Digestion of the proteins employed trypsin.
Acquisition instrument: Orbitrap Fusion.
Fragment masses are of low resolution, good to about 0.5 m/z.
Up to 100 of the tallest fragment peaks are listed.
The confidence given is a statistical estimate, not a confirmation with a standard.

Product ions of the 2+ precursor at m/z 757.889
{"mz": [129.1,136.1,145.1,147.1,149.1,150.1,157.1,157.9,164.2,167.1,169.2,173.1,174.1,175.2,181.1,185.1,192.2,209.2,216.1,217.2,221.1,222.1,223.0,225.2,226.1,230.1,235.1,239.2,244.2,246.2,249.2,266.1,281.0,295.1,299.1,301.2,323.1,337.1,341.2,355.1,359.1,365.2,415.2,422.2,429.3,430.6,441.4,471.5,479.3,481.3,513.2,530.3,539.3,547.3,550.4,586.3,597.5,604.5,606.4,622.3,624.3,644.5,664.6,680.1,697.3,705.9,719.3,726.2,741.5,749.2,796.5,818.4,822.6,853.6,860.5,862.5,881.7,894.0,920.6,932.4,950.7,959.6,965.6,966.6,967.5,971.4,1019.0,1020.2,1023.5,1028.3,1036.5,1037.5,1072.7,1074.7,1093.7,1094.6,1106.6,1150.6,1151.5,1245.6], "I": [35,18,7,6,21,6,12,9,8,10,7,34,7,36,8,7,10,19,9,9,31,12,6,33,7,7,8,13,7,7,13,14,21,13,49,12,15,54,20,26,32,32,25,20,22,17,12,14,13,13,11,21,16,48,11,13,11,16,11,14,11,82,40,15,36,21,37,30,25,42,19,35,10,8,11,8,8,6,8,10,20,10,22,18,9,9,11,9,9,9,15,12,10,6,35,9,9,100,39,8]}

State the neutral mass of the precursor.
1513.763 Da, calculated as (m/z − 1.00728) × 2.

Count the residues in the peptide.
It has 16 residues.

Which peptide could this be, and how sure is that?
{"VGAHGGAFVTAPTSSR": 0.99}

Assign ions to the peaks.
ion	m/z
a2	129.1
b2	157.1
y1	175.2
y2-H2O	244.2
b4	365.2
b5	422.2
b6	479.3
y5-NH3	530.3
y5	547.3
b7	550.4
y13^2	644.5
y14^2	680.1
b8	697.3
y7	719.3
p-H2O^2	749.2
b9	796.5
y8	818.4
y9	965.6
y10	1036.5
y10 isotope	1037.5
y11	1093.7
y11 isotope	1094.6
y12	1150.6
y12 isotope	1151.5

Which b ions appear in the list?
b2, b4, b5, b6, b7, b8 and b9.

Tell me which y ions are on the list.
y1, y5, y7, y8, y9, y10, y11, y12, y13 and y14.

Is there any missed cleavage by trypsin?
It has none.